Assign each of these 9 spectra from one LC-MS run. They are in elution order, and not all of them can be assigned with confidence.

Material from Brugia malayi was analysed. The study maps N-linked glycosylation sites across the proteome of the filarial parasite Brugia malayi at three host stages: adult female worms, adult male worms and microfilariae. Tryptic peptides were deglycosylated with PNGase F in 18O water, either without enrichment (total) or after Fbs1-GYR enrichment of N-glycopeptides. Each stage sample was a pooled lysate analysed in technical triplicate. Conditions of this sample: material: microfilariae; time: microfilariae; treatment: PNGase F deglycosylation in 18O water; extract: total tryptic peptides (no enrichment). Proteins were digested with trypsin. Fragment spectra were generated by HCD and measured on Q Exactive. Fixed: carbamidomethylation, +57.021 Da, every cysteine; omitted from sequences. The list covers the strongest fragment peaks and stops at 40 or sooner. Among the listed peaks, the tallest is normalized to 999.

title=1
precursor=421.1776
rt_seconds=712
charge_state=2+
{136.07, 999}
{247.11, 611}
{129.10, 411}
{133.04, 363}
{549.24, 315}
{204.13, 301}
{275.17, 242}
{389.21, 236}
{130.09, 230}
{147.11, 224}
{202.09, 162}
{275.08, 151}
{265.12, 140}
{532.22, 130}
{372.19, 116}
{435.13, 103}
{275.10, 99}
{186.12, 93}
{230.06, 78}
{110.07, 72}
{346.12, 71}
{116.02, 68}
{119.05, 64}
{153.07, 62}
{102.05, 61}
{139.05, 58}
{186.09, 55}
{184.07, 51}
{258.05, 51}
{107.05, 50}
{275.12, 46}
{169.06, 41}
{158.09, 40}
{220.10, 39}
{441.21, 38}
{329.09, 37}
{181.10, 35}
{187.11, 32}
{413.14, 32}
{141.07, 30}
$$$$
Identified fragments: 147.11: y1+ +K | 204.13: y2+ +G | 275.17: y3+ +A | 389.21: y4+ +N | 549.24: y5+ +C | 275.12: y5++ | 129.10: y1-H2O+ | 130.09: y1-NH3+ | 186.12: y2-H2O+ | 187.11: y2-NH3+ | 372.19: y4-NH3+ | 532.22: y5-NH3+ | 275.10: b2-H2O+ | 435.13: b3-H2O+ | 102.05: a1+ | 265.12: a2+ | 158.09: int. NA-CO | 186.09: int. NA | 275.08: int. CN | 346.12: int. CNA | 133.04: Imm-C(cam) | 136.07: Imm-Y
Top hit: EYCNAGK, strong
Chemical formula: C34H52N10O13S | Share of listed intensity explained: 74% | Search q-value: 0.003 | Protein's organism: Brugia malayi | Precursor neutral mass: 840.341 Da

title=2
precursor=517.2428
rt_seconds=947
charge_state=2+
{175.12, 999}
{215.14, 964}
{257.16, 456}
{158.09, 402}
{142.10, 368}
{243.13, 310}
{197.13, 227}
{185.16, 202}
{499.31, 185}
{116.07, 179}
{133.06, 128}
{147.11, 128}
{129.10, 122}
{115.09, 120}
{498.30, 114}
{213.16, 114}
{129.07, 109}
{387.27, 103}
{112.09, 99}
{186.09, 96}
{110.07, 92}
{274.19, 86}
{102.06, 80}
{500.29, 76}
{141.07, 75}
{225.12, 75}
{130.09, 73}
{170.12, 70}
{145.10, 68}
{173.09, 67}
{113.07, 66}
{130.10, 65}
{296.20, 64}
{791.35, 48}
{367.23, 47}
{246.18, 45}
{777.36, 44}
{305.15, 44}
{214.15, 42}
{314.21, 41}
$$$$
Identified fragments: 147.11: y1+ +K | 246.18: y2+ +V | 777.36: y7+ | 186.09: b2+ +AN | 129.10: y1-H2O+ | 130.09: y1-NH3+ | 158.09: a2+ | 102.06: Imm-E
Top hit: ANAGTEEDVK, moderate
Precursor neutral mass: 1032.471 Da

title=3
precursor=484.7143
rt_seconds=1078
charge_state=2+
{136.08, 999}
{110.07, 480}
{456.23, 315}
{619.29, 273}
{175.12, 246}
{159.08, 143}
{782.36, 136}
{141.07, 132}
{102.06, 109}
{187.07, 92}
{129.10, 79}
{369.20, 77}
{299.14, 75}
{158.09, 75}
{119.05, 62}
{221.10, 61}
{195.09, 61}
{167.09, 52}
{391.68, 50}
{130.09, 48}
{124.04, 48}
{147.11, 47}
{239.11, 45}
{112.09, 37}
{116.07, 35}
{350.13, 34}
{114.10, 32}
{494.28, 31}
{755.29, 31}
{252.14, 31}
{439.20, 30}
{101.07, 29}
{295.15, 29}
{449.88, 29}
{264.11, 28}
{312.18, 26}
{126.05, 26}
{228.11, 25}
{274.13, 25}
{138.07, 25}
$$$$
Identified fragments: 175.12: y1+ +R | 312.18: y2+ +H | 369.20: y3+ +G | 456.23: y4+ +S | 619.29: y5+ +Y | 782.36: y6+ +Y | 391.68: y6++ | 187.07: b2+ +GE | 350.13: b3+ +Y | 158.09: y1-NH3+ | 295.15: y2-NH3+ | 439.20: y4-NH3+ | 159.08: a2+ | 167.09: int. GH-CO | 195.09: int. GH | 102.06: Imm-E | 110.07: Imm-H | 112.09: Imm-R-NH3 | 136.08: Imm-Y
Top hit: GEYYSGHR, strong
Chemical formula: C42H57N13O14 | Share of listed intensity explained: 78% | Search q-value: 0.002 | Precursor neutral mass: 967.414 Da

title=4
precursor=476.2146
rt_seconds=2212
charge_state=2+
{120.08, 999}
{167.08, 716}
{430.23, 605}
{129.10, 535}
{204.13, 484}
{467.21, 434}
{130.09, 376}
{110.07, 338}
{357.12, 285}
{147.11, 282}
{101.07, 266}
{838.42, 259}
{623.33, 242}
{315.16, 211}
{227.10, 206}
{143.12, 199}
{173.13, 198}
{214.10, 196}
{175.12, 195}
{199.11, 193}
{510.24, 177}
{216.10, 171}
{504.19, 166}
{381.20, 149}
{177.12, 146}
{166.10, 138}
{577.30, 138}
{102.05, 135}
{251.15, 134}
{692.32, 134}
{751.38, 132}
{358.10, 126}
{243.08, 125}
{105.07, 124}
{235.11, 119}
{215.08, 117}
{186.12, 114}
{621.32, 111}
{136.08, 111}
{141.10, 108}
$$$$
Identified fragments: 147.11: y1+ +K | 204.13: y2+ +G | 430.23: y4+ +PE | 577.30: y5+ +F | 692.32: y6+ +D | 129.10: y1-H2O+ | 130.09: y1-NH3+ | 186.12: y2-H2O+ | 315.16: y3-H2O+ | 243.08: b2-NH3+ | 357.12: b3-H2O+ | 358.10: b3-NH3+ | 504.19: b4-H2O+ | 101.07: a1+ | 467.21: precursor-H2O++ | 199.11: int. PE-CO | 227.10: int. PE | 102.05: Imm-E | 120.08: Imm-F
Top hit: QMDFPEGK, very strong
Chemical formula: C41H62N10O14S | Share of listed intensity explained: 59% | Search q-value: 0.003 | Protein's organism: Brugia malayi | Precursor neutral mass: 950.415 Da

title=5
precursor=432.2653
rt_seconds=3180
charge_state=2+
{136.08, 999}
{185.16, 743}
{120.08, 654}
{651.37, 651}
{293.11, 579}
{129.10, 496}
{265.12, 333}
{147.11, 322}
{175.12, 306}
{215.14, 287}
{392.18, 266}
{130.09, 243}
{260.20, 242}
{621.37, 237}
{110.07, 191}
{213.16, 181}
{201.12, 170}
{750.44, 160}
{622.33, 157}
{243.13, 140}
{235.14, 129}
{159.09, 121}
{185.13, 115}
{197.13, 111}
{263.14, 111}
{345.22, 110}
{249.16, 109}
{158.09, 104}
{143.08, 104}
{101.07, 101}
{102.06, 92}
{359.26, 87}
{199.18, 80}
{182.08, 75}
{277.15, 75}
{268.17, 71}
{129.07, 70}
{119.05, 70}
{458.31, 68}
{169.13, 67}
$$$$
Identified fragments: 147.11: y1+ +K | 260.20: y2+ +L | 359.26: y3+ +V | 651.37: y5+ +YE | 750.44: y6+ +V | 213.16: b2+ +LV | 129.10: y1-H2O+ | 130.09: y1-NH3+ | 185.16: a2+ | 392.18: int. VYE | 102.06: Imm-E | 136.08: Imm-Y
Top hit: LVYEVLK, strong
Chemical formula: C42H70N8O11 | Share of listed intensity explained: 49% | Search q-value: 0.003 | Protein's organism: Brugia malayi | Precursor neutral mass: 862.516 Da

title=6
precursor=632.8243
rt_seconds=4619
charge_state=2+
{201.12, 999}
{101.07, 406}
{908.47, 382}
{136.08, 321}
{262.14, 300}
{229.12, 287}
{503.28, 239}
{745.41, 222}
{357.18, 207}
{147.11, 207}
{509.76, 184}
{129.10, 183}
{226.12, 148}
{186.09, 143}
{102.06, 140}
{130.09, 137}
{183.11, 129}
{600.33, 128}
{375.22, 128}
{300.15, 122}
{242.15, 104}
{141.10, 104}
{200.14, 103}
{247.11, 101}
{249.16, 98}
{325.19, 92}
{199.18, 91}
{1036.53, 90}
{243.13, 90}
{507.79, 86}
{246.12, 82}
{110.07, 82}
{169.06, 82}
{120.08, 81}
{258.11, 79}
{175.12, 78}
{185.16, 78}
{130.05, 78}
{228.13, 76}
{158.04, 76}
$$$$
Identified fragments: 147.11: y1+ +K | 262.14: y2+ +D | 375.22: y3+ +I | 503.28: y5+ +GA | 745.41: y7+ +LE | 908.47: y8+ +Y | 1036.53: y9+ +Q | 229.12: b2+ +DL | 357.18: b3+ +Q | 129.10: y1-H2O+ | 130.09: y1-NH3+ | 509.76: y9-H2O++ | 201.12: a2+ | 242.15: int. LQ | 243.13: int. LE | 258.11: int. EGA | 300.15: int. LEG | 101.07: Imm-Q | 102.06: Imm-E | 136.08: Imm-Y
Top hit: DLQYLEGAIDK, strong
Chemical formula: C56H89N13O20 | Share of listed intensity explained: 71% | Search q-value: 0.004 | Precursor neutral mass: 1263.634 Da

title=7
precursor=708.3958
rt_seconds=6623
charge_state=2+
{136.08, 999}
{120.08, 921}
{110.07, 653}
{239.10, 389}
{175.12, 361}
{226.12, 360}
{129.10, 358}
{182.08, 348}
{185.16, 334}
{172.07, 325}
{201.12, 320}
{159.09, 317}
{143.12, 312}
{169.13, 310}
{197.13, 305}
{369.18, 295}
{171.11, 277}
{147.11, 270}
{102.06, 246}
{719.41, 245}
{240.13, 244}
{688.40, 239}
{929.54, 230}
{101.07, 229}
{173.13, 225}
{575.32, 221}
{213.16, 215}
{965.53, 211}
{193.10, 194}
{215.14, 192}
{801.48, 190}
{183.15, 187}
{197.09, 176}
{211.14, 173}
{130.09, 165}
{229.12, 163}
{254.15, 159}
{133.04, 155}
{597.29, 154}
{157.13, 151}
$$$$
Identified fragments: 175.12: y1+ +R | 575.32: y5+ | 688.40: y6+ +I | 801.48: y7+ +L | 929.54: y8+ +Q | 369.18: b4-H2O+ | 597.29: b6-NH3+ | 101.07: Imm-Q
Top hit: ADLSVQLIALTDR selected as M+1, moderate
Precursor neutral mass: 1414.777 Da (M+1 peak)

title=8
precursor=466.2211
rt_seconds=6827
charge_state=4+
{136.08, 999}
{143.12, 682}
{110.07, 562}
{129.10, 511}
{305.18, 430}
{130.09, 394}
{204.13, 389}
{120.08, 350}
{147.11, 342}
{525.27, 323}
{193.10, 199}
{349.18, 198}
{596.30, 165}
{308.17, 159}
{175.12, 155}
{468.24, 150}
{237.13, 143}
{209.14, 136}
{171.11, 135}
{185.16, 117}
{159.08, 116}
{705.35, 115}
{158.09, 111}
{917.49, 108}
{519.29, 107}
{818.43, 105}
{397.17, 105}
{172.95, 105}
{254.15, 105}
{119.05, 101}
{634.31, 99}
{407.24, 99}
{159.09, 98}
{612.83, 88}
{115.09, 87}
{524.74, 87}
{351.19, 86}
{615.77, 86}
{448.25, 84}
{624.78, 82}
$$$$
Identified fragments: nothing assigned
Top hit: unassigned
Precursor neutral mass: 1860.855 Da

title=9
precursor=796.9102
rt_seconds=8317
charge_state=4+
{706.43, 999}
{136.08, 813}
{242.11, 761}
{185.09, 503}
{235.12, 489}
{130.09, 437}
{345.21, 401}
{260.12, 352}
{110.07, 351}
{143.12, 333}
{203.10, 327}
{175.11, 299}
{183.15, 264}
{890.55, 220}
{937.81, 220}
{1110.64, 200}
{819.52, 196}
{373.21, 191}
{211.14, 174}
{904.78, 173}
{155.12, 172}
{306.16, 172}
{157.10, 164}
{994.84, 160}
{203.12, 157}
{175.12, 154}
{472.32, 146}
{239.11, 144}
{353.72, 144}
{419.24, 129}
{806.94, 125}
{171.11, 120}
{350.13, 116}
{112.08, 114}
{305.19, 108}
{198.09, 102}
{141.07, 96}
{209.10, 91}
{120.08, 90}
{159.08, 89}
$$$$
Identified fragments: nothing assigned
Top hit: unknown
Precursor neutral mass: 3183.612 Da